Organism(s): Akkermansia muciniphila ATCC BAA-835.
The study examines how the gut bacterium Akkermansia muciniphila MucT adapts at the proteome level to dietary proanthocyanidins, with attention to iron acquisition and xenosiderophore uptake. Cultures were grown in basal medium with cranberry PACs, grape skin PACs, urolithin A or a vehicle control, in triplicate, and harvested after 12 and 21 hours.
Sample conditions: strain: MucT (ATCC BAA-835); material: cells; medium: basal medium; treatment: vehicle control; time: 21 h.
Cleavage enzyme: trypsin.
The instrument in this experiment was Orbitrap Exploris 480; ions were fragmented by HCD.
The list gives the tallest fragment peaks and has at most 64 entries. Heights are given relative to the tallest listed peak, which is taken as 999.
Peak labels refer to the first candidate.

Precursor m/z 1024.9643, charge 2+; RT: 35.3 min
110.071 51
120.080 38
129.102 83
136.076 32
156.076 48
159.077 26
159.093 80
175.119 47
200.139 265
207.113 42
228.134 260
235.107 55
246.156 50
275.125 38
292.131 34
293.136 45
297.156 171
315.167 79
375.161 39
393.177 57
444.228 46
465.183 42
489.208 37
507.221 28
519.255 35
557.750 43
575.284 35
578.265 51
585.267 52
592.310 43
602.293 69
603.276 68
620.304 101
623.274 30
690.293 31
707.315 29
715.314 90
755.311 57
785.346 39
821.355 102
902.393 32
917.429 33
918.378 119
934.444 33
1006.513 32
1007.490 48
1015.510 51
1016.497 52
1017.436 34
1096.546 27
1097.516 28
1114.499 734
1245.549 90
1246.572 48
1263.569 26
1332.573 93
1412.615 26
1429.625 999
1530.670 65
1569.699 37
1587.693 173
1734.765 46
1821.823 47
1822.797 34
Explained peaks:
m/z 175.119: y1 +R
m/z 246.156: y2 +A
m/z 755.311: y6
m/z 918.378: y7 +Y
m/z 1017.436: y8 +V
m/z 1114.499: y9 +P
m/z 557.750: y9++
m/z 1245.549: y10 +M
m/z 623.274: y10++
m/z 1332.573: y11 +S
m/z 1429.625: y12 +P
m/z 715.314: y12++
m/z 1530.670: y13 +T
m/z 1587.693: y14 +G
m/z 1734.765: y15 +F
m/z 228.134: b2 +NI
m/z 315.167: b3 +S
m/z 519.255: b5 +FG
m/z 620.304: b6 +T
m/z 785.346: y14-H2O++
m/z 902.393: y16-H2O++
m/z 297.156: b3-H2O
m/z 444.228: b4-H2O
m/z 602.293: b6-H2O
m/z 603.276: b6-NH3
m/z 200.139: a2
m/z 592.310: a6
m/z 159.077: internal GT
m/z 207.113: internal SF-CO
m/z 235.107: internal SF
m/z 292.131: internal SFG
m/z 393.177: internal SFGT
m/z 120.080: imm. F
m/z 136.076: imm. Y
Sequences that fit:
- NISFGTPSMPVYCNYEAR, 99%
Modifications: none; Calculated mass: 2047.9132 Da; Error: +0.4 ppm; Share of listed intensity explained: 76%; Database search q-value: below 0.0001; From protein: Malonyl CoA-acyl carrier protein transacylase (Amuc_1507, B2UL55); Location: 214-231; Taxon: Akkermansia muciniphila; Measured neutral mass: 2047.914 Da